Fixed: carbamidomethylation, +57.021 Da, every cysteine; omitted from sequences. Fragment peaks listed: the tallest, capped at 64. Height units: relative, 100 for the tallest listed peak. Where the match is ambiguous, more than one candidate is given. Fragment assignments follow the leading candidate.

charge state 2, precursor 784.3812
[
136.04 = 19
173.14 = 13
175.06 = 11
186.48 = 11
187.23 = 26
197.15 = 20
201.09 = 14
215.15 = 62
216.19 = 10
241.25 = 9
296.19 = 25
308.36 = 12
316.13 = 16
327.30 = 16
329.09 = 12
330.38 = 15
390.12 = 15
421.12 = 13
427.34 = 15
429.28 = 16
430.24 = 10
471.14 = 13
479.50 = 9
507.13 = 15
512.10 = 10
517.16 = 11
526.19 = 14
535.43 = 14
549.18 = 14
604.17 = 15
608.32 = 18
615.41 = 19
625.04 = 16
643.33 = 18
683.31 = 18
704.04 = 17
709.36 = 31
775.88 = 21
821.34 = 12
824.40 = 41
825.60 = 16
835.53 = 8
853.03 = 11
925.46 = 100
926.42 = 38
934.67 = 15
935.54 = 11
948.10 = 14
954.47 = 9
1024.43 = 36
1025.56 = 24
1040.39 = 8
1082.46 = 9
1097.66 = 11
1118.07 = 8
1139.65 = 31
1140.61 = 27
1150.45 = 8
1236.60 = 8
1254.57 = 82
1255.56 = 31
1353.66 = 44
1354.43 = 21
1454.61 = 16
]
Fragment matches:
187.23 → a2
197.15 → b2-H2O
215.15 → b2
296.19 → b3-H2O
429.28 → b4
507.13 → y4
526.19 → b5-H2O
608.32 → y5
615.41 → a6
643.33 → b6
709.36 → y6
824.40 → y7
925.46 → y8
926.42 → y8 13C
1024.43 → y9
1025.56 → y9 13C
1139.65 → y10
1140.61 → y10 13C
1236.60 → y11-H2O
1254.57 → y11
1255.56 → y11 13C
1353.66 → y12
1454.61 → y13
Match: LTVDDVTDTTCSLK
Probability: 0.99
Modifications: only the fixed ones; Molecular formula: C64H110N16O27S; Monoisotopic mass: 1566.7447 Da; Matched intensity: 58%; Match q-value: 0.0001; Protein match: Myosin-binding protein C, fast-type (mybpc2b, A0A8M1N4T5); Protein's organism: Danio rerio; Order not fixed by the main ion series: C11-K14

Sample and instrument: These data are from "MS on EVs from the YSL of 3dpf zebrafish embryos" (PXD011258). Taxonomy: Danio rerio. Experimental condition: material: extracellular vesicles. The peptides come from proteins digested with trypsin. Spectra from LTQ Orbitrap, fragmentation method HCD. Fragment masses are of low resolution, good to about 0.5 m/z.